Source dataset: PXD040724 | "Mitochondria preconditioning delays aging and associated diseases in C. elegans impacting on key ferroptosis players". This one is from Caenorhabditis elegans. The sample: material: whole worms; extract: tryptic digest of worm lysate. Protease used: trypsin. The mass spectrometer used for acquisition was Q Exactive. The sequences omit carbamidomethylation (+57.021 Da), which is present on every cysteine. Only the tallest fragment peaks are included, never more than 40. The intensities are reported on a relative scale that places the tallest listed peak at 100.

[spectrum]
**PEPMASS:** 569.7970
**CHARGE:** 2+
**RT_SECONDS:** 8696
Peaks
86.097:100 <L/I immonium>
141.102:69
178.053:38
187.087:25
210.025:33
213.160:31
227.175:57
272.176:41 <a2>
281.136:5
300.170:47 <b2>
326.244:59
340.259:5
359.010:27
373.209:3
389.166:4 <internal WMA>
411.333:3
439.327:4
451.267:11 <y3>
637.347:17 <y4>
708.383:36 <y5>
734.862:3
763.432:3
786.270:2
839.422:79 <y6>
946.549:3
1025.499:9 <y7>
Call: LWMAWLYR
Chance of being right: 0.99
Lower-ranked matches: n/a
Monoisotopic mass: 1137.5794 Da | Mass error: +0.1 ppm | Share of listed intensity explained: 48% | Bonds covered: 5 of 7 | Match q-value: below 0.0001 | Species: Caenorhabditis elegans | Residues whose order the peaks leave open: L6-R8